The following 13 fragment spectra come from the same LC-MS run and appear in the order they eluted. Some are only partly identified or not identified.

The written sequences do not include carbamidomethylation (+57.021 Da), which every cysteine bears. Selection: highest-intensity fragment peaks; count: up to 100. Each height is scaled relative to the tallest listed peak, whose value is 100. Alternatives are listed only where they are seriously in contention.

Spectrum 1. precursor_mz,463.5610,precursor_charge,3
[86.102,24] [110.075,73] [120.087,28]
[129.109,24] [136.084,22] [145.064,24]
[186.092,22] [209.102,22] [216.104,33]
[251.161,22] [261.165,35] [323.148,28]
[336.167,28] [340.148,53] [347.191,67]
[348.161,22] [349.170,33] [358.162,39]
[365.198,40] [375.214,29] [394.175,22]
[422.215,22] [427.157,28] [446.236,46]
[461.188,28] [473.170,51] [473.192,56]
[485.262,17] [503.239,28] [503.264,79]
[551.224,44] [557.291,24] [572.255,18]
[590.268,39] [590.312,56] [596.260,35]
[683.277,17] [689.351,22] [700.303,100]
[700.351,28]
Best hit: NLHGYDVSGANNK
ID confidence: 90%
Fragment ions: 348.161 -> b3-NH3, 365.198 -> b3, 394.175 -> y8-NH3++, 422.215 -> b4, 446.236 -> y4, 503.264 -> y5, 572.255 -> y11-H2O++, 683.277 -> b6-NH3, 689.351 -> y7, 700.303 -> b6

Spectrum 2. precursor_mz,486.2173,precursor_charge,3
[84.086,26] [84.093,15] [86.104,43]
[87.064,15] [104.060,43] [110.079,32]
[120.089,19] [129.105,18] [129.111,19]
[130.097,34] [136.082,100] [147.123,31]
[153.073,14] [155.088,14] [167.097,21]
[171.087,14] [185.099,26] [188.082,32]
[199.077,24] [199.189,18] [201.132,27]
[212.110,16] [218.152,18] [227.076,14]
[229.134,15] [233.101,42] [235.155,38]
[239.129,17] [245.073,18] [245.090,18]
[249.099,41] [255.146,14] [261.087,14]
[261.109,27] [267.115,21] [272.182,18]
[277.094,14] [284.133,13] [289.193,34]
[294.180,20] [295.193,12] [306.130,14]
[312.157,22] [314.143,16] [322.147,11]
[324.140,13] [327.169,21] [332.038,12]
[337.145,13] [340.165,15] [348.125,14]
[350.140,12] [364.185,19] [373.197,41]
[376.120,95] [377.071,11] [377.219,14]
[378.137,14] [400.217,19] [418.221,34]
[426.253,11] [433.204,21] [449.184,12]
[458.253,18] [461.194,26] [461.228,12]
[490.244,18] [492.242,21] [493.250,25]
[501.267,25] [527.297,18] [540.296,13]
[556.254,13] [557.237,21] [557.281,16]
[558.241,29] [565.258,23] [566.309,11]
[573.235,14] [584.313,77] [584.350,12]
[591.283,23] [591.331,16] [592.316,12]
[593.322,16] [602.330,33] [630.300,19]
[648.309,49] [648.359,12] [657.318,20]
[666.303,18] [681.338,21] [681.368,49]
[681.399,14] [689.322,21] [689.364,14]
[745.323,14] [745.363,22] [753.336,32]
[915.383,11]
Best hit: MEDLNTSTM(+15.99)EAAK
ID confidence: 90%
Fragment ions: 261.087 -> b2, 400.217 -> y4-H2O, 418.221 -> y4, 565.258 -> y5, 666.303 -> y6, 753.336 -> y7

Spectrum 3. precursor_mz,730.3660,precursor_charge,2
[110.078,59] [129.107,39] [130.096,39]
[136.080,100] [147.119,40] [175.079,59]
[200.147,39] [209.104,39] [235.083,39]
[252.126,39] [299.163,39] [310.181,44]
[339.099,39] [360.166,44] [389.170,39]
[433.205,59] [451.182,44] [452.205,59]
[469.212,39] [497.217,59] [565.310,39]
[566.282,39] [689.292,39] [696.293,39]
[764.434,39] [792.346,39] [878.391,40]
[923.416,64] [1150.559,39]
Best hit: SSANHAQNLNLYK
ID confidence: 90%
Fragment ions: 310.181 -> y2, 497.217 -> b5, 696.293 -> b7, 764.434 -> y6, 792.346 -> b8-H2O, 923.416 -> b9, 1150.559 -> b11

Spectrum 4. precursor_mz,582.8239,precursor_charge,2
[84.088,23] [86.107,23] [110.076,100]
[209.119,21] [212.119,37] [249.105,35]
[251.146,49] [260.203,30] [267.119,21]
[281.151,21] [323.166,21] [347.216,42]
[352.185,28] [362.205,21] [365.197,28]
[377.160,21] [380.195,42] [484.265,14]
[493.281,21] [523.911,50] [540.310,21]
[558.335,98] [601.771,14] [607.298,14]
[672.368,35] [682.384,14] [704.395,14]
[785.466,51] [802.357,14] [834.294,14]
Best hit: LEHLNPGGSIK
ID confidence: 90%
Fragment ions: 260.203 -> y2, 365.197 -> internal HLN, 380.195 -> b3, 493.281 -> b4, 540.310 -> y6-H2O, 558.335 -> y6, 672.368 -> y7, 785.466 -> y8

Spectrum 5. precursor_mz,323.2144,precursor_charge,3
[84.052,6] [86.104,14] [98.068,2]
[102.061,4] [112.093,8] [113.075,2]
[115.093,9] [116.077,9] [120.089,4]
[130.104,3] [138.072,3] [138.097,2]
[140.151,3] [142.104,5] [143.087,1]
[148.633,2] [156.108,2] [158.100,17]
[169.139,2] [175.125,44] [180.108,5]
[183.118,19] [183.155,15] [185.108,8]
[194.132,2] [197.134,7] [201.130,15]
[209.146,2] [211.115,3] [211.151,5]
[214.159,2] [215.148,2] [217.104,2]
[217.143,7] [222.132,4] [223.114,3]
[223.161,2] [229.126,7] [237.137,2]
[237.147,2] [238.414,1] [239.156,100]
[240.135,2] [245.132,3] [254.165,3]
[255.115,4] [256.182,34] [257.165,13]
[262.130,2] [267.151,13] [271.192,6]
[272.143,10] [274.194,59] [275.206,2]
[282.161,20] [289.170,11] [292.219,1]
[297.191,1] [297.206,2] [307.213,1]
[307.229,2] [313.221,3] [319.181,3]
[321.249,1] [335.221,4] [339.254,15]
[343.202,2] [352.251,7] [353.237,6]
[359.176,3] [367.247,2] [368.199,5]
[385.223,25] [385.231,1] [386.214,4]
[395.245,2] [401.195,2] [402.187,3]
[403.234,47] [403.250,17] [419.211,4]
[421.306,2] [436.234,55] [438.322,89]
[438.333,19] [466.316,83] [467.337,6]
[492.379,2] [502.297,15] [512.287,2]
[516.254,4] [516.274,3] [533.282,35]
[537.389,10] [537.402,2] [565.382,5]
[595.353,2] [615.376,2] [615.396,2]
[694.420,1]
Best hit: VRPLVEVR
ID confidence: 95%
Fragment ions: 256.182 -> b2, 257.165 -> y2-NH3, 274.194 -> b5-H2O++, 335.221 -> b3-H2O, 367.247 -> internal RPL, 385.223 -> y3-H2O, 403.234 -> y3, 466.316 -> b4, 502.297 -> y4, 537.389 -> a5, 565.382 -> b5, 615.376 -> y5, 694.420 -> b6

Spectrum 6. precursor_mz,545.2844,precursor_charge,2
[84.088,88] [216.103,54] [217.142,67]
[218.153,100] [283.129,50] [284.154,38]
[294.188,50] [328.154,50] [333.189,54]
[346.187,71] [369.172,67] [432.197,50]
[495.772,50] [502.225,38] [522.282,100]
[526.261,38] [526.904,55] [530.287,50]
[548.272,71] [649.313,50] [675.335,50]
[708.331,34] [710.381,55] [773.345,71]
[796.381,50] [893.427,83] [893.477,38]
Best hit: VPPFTSQDAK
ID confidence: 99%
Fragment ions: 218.153 -> y2, 548.272 -> y5, 649.313 -> y6, 796.381 -> y7, 893.427 -> y8

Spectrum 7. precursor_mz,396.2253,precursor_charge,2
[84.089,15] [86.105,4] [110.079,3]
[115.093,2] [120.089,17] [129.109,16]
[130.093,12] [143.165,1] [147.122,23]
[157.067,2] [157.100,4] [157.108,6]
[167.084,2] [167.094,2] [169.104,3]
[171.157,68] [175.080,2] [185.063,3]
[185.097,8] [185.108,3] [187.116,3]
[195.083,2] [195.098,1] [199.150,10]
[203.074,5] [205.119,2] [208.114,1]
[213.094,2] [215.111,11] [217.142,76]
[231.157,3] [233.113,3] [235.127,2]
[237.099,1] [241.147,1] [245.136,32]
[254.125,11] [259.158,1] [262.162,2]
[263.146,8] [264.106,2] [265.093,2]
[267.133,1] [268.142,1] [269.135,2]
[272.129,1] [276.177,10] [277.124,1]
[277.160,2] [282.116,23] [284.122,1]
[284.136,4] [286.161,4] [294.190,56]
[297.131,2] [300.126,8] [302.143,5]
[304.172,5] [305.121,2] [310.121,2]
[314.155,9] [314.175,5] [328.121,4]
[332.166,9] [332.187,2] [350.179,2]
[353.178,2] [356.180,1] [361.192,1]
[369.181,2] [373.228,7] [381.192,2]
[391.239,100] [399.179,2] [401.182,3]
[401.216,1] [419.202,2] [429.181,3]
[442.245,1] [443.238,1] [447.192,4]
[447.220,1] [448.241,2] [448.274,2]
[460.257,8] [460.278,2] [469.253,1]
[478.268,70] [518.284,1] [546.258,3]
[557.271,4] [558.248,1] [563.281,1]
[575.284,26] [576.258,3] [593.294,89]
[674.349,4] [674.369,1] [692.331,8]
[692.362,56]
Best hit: VVDSPFK
ID confidence: 95%
Fragment ions: 314.175 -> b3, 391.239 -> y3, 447.192 -> internal DSPF, 460.257 -> y4-H2O, 478.268 -> y4, 575.284 -> y5-H2O, 576.258 -> y5-NH3, 593.294 -> y5, 674.349 -> y6-H2O, 692.362 -> y6

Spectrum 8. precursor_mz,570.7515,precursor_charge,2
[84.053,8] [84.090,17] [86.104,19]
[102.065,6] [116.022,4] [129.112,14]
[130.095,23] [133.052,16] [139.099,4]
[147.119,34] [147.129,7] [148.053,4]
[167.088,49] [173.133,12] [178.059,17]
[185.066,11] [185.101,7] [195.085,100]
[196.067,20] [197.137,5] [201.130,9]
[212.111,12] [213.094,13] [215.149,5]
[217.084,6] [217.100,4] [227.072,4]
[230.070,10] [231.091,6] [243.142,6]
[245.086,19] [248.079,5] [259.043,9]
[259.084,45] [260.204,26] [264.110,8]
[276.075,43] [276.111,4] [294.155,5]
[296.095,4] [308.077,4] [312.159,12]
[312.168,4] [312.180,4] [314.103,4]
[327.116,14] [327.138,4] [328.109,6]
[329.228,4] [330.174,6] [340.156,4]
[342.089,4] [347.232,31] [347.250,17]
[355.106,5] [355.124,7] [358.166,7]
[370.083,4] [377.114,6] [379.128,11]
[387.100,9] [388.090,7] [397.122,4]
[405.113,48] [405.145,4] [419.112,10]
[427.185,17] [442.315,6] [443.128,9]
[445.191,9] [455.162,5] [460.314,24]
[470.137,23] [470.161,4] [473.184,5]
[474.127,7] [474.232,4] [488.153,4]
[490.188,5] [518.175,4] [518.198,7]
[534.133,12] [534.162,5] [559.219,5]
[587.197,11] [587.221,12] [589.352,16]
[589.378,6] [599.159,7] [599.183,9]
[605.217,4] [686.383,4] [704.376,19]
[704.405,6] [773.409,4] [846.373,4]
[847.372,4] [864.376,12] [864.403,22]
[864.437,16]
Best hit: EM(+15.99)CDELSIK
ID confidence: 90%
Fragment ions: 347.232 -> y3, 419.112 -> b3-H2O, 460.314 -> y4, 534.133 -> b4-H2O, 589.352 -> y5, 686.383 -> y6-H2O, 704.376 -> y6, 847.372 -> y7-NH3, 864.403 -> y7

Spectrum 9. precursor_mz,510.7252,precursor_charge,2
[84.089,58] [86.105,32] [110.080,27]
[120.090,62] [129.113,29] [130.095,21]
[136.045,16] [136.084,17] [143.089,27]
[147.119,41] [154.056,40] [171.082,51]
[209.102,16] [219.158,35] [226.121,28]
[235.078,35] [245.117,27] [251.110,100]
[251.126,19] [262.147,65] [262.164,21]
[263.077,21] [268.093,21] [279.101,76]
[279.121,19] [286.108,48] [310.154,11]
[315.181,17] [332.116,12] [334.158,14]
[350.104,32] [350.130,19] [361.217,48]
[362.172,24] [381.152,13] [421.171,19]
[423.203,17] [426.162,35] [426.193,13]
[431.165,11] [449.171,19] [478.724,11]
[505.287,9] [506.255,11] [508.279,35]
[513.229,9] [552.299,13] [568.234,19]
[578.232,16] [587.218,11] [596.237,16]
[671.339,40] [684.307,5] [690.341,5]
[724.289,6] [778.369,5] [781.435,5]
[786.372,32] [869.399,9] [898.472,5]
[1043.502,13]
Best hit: SM(+15.99)DYFVDK
ID confidence: 90%
Fragment ions: 235.078 -> b2, 245.117 -> y2-NH3, 350.104 -> b3, 449.171 -> b4-CH4SO, 478.724 -> precursor-CH4SO++, 508.279 -> y4, 596.237 -> b5-CH4SO, 671.339 -> y5, 786.372 -> y6

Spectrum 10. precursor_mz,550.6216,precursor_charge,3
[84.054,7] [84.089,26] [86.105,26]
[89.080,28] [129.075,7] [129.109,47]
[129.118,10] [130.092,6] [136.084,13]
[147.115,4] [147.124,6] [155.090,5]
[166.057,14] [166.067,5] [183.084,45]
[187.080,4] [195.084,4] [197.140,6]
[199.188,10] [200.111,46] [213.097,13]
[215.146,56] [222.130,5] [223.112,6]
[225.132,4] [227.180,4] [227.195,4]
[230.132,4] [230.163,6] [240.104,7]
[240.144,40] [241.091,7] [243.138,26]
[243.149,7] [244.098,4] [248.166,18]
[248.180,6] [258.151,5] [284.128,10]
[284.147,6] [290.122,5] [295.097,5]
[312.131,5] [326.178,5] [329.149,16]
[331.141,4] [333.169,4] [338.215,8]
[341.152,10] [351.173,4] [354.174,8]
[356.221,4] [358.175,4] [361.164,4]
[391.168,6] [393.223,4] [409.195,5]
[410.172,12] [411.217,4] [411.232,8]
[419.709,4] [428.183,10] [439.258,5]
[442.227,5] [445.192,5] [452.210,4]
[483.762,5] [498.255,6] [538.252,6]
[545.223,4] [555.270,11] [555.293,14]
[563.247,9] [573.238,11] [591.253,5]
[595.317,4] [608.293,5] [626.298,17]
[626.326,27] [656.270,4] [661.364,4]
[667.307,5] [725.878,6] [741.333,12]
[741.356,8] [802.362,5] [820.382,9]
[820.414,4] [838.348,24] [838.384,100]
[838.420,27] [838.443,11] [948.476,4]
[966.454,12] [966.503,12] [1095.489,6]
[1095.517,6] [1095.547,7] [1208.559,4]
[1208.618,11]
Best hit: AQEILEKPDAGSYTK
ID confidence: 99%
Fragment ions: 147.115 -> y1, 329.149 -> b3, 411.217 -> y3, 442.227 -> b4, 498.255 -> y4, 538.252 -> y5-NH3, 555.270 -> y5, 608.293 -> y6-H2O, 626.326 -> y6, 661.364 -> y12++, 725.878 -> y13++, 741.333 -> y7, 820.382 -> y8-H2O, 838.384 -> y8, 948.476 -> y9-H2O, 966.503 -> y9, 1095.517 -> y10, 1095.547 -> b10, 1208.618 -> y11

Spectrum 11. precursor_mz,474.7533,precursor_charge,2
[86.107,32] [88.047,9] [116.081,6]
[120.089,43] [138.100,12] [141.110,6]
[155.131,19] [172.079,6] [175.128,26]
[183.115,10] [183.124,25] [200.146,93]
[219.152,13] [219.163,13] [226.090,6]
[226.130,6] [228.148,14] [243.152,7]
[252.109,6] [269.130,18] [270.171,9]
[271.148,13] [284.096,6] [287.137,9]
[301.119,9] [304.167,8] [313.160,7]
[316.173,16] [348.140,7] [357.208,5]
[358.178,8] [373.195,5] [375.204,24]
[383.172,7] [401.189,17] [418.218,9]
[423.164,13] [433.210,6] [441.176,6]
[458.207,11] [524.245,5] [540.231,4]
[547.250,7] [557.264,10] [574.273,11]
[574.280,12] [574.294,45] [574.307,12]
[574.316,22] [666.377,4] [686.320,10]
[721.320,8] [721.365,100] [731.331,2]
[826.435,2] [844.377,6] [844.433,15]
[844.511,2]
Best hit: NLFVGNER
ID confidence: 80%
Fragment ions: 287.137 -> y2-NH3, 304.167 -> y2, 358.178 -> b3-NH3, 375.204 -> b3, 458.207 -> y4-NH3, 557.264 -> y5-NH3, 574.294 -> y5, 721.365 -> y6

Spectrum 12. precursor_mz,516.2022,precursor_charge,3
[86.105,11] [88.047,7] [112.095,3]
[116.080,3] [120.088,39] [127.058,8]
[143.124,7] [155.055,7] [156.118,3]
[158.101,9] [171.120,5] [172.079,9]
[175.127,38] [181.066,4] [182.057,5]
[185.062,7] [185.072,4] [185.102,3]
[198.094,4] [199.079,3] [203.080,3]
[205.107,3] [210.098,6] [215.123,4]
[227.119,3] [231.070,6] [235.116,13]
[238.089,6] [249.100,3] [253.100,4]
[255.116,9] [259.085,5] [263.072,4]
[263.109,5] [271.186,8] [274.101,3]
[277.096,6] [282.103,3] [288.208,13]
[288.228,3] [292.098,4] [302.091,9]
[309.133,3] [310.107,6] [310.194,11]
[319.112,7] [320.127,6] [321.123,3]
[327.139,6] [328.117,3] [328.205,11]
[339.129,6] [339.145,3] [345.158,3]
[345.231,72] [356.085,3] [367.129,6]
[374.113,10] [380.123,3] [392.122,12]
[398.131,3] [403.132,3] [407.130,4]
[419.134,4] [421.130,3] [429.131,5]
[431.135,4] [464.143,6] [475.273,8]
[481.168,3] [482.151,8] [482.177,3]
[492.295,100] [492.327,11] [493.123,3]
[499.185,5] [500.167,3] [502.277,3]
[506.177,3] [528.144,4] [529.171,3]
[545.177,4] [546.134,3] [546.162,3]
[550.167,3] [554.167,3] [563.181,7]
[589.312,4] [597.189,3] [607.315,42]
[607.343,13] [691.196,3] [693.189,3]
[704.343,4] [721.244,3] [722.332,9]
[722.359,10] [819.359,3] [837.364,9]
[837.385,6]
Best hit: GNM(+15.99)EDM(+15.99)DDDFGLR
ID confidence: 99%
Fragment ions: 288.208 -> y2, 319.112 -> b3, 320.127 -> internal DFG, 328.205 -> y3-NH3, 345.231 -> y3, 431.135 -> b4-NH3, 475.273 -> y4-NH3, 492.295 -> y4, 499.185 -> b5-CH4SO, 545.177 -> b5-H2O, 546.162 -> b5-NH3, 563.181 -> b5, 589.312 -> y5-H2O, 607.315 -> y5, 693.189 -> b6-NH3, 704.343 -> y6-H2O, 722.359 -> y6, 819.359 -> y7-H2O, 837.364 -> y7

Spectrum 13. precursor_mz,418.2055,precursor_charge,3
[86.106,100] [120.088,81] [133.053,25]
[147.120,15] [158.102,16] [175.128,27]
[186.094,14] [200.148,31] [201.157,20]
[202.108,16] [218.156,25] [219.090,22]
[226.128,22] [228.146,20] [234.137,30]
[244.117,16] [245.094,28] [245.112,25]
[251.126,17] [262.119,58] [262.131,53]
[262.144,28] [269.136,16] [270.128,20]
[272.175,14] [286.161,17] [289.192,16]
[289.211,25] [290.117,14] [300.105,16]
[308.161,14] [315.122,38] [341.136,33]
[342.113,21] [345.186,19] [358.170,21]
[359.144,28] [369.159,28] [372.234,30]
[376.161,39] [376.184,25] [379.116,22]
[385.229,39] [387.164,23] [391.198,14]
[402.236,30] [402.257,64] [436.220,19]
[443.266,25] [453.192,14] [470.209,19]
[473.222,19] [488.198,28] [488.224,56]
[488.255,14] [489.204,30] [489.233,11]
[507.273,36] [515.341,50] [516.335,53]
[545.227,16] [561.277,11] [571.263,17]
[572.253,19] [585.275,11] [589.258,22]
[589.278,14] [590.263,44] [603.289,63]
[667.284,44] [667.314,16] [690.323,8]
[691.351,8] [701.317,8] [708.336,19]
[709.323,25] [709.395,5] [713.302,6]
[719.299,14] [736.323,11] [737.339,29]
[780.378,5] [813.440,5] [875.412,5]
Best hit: NFNPLCAM(+15.99)AAK
ID confidence: 65%
Other possibilities: NFNPLCAMASK, probability 20%
Different peptides fit this precursor.
Fragment ions (best match): 245.094 -> b2-NH3, 262.119 -> b2, 289.192 -> y3, 376.161 -> b3, 436.220 -> y4, 443.266 -> y5-CH4SO, 473.222 -> b4, 667.284 -> y6, 780.378 -> y7

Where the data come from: The study profiles the whole proteomes of 7 Helicobacter pylori strains by LC-MS/MS. It searches the data against a non-redundant tryptic peptide database built from 52 sequenced H. pylori genomes, so that strains without a sequenced genome can also be analysed. Strains are clustered by proteome profile and compared with genome-based clustering, and phosphorylation sites are identified. The sample: organism: Helicobacter pylori. The peptides result from digestion with trypsin.